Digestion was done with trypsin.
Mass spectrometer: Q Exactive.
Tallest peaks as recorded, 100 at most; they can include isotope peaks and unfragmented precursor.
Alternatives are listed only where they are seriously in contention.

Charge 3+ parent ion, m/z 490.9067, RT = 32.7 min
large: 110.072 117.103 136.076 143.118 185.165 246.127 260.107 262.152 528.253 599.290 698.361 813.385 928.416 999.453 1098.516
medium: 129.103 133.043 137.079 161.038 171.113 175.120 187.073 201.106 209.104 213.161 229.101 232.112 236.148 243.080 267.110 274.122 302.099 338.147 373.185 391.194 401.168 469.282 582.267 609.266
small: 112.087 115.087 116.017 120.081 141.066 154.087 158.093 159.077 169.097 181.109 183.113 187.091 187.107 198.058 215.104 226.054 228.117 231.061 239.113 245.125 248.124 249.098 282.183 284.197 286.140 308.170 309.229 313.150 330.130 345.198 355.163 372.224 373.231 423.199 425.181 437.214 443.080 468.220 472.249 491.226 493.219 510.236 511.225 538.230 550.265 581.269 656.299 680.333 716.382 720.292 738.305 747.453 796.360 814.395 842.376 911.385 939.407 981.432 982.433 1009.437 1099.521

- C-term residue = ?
  Arginine, written R.

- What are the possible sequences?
  VC(+57.02)IVADDVAHESR (confidence 0.99)

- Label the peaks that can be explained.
  175.120 -> y_1 +R, 262.152 -> y_2 +S, 391.194 -> y_3 +E, 528.253 -> y_4 +H, 599.290 -> y_5 +A, 698.361 -> y_6 +V, 813.385 -> y_7 +D, 928.416 -> y_8 +D, 999.453 -> y_9 +A, 1098.516 -> y_10 +V, 260.107 -> b_2 +VC(+57.02), 158.093 -> y_1-NH3, 245.125 -> y_2-NH3, 373.185 -> y_3-H2O, 510.236 -> y_4-H2O, 511.225 -> y_4-NH3, 582.267 -> y_5-NH3, 796.360 -> y_7-NH3, 911.385 -> y_8-NH3, 981.432 -> y_9-H2O, 982.433 -> y_9-NH3, 232.112 -> a_2, 345.198 -> a_3, 143.118 -> internal VA-CO, 159.077 -> internal AD-CO, 171.113 -> internal VA, 181.109 -> internal AH-CO, 185.165 -> internal IV-CO, 187.073 -> internal AD, 187.107 -> internal DV-CO, 209.104 -> internal AH, 213.161 -> internal IV, 215.104 -> internal DV, 231.061 -> internal DD, 239.113 -> internal HE-CO, 246.127 -> internal C(+57.02)I-CO, 249.098 -> internal HE-H2O, 267.110 -> internal HE, 274.122 -> internal C(+57.02)I, 284.197 -> internal IVA, 286.140 -> internal VAD, 302.099 -> internal ADD, 308.170 -> internal VAH, 330.130 -> internal DDV, 338.147 -> internal AHE, 401.168 -> internal VADD, 423.199 -> internal DVAH, 425.181 -> internal AHES, 437.214 -> internal VAHE, 110.072 -> Imm-H, 112.087 -> Imm-R-NH3, 133.043 -> Imm-C(cam), 814.395 -> y_7 M+1, 1099.521 -> y_10 M+1